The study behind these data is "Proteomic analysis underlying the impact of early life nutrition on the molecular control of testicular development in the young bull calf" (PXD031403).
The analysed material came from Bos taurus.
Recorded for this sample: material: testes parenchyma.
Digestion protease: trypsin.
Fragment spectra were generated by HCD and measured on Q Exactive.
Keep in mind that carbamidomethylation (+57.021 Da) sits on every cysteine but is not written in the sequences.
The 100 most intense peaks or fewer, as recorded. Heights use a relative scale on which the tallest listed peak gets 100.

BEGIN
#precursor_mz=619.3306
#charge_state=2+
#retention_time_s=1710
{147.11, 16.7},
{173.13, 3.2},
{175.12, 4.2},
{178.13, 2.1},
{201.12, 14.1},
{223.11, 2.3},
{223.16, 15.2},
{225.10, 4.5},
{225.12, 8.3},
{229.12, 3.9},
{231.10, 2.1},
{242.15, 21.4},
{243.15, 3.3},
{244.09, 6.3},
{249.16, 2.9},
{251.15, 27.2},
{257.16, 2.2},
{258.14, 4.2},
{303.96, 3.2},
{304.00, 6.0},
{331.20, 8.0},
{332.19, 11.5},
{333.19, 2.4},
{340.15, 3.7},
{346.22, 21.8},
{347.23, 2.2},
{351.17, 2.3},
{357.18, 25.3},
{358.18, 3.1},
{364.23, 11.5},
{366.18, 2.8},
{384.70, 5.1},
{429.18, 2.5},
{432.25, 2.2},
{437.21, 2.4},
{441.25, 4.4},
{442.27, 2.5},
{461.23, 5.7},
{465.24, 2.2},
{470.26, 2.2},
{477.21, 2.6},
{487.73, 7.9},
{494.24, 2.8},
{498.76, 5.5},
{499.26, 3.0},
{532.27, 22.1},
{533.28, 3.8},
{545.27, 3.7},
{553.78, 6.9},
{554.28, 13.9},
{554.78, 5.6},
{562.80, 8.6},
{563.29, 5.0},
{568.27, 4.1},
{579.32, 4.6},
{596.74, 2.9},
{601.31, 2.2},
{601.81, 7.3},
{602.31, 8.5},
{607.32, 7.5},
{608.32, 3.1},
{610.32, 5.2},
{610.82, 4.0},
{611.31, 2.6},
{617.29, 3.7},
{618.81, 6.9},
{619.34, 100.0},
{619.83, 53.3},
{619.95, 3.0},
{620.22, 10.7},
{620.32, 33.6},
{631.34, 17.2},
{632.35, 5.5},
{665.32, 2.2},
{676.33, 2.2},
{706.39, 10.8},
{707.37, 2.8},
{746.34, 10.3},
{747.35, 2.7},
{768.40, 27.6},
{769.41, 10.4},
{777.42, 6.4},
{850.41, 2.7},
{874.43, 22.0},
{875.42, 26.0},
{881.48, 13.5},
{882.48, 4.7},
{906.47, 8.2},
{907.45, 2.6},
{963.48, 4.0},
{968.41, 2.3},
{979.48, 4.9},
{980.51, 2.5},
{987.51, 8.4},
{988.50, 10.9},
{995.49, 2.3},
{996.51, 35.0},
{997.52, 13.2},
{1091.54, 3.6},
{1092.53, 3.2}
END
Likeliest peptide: LQDLHVAEGQK 0.99
Modifications: none
Molecular formula: C53H88N16O18
Theoretical neutral mass: 1236.6463 Da
Mass error: +0.3 ppm
Explained intensity: 50%
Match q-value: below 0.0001
Source protein: Myosin light chain kinase, smooth muscle (MYLK, Q28824)
Organism: Bos taurus
Observed mass: 1236.647 Da
Ions assigned:
y9	996.51
y7	768.40
int LH	251.15
b3	357.18
y5	532.27
b2	242.15
y6	631.34
y1	147.11
int LH-CO	223.16
int DL-CO	201.12
y10-NH3²⁺	554.28
y8	881.48
y9 iso1	997.52
y3	332.19
b6	706.39
y7 iso1	769.41
y10²⁺	562.80
b2-NH3	225.12
b8	906.47
b5	607.32
y10-H2O²⁺	553.78
b7	777.42
int QD	244.09
y4	461.23
y6 iso1	632.35
y9²⁺	498.76
parent-H2O²⁺	610.32
y7²⁺	384.70
y9-NH3	979.48
y8 iso1	882.48
a5	579.32
y8²⁺	441.25
y2-NH3	258.14
parent-H2O²⁺ iso1	610.82
b9	963.48
int DL	229.12
y5 iso1	533.28
b3-NH3	340.15
b10	1091.54
b2 iso1	243.15
b10 iso1	1092.53
b3 iso1	358.18
y9²⁺ iso1	499.26
int DLH	366.18
int QDLH	494.24
a4	442.27
int HVAE	437.21
y2-H2O	257.16
b4	470.26
int DLHV	465.24